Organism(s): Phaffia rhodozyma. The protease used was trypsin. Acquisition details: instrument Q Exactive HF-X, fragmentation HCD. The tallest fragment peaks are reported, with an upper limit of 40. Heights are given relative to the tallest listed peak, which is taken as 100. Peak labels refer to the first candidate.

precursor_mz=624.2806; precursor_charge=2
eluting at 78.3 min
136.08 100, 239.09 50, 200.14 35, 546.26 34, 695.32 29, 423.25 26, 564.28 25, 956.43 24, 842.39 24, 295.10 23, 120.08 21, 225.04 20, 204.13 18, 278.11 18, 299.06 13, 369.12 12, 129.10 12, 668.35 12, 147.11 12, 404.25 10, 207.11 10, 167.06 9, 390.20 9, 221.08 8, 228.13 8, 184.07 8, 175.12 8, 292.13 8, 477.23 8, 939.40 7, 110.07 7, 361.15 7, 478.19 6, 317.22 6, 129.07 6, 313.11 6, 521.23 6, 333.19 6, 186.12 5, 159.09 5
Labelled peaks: y1 +K = 147.11 | y2 +G = 204.13 | y3 +L = 317.22 | y4 +S = 404.25 | y5 +C(cam) = 564.28 | y6 +M = 695.32 | y7 +F = 842.39 | y8 +N = 956.43 | b2 +GA = 129.07 | b3 +Y = 292.13 | y1-H2O = 129.10 | y2-H2O = 186.12 | y8-NH3 = 939.40 | internal-YN = 278.11 | internal-C(cam)SL = 361.15 | F immonium = 120.08 | Y immonium = 136.08
Suggested sequence: GAYNFMC(cam)SLGK - secure
PTMs: carbamidomethylation on C7; Chemical formula: C54H82N14O16S2; Calculated monoisotopic mass: 1246.5475 Da; Mass error: -0.7 ppm; Explained intensity: 50%; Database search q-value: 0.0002; Taxon: Phaffia rhodozyma; Order not fixed by the main ion series: G1-A2